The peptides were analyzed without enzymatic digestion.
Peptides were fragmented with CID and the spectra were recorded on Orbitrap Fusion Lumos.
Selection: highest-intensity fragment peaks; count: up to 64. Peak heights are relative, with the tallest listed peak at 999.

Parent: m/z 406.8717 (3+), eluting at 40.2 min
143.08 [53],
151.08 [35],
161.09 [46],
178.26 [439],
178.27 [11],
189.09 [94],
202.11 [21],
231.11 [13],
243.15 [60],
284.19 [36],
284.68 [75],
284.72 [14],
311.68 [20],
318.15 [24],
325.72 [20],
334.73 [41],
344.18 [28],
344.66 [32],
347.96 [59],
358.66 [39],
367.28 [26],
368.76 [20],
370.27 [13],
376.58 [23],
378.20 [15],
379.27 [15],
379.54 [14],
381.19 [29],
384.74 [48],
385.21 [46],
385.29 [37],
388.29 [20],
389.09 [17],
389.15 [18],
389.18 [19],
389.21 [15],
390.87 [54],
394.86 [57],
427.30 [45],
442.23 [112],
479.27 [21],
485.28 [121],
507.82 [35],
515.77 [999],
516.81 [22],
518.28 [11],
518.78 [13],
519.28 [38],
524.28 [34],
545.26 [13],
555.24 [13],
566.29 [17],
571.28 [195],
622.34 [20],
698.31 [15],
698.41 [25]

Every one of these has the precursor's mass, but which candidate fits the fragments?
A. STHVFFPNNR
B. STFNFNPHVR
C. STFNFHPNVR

C, which is STFNFHPNVR. Matched b and y ions by option: 4 for A, 7 for B and 9 for C.

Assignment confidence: 99%
Annotated peaks:
- 161.09: a2
- 189.09: b2
- 243.15: y4 2+
- 311.68: y5 2+
- 318.15: b3-H2O
- 344.18: y8 3+
- 358.66: b6-H2O 2+
- 385.21: y6 2+
- 442.23: y7 2+
- 485.28: y4
- 515.77: y8 2+
- 566.29: y9 2+
- 622.34: y5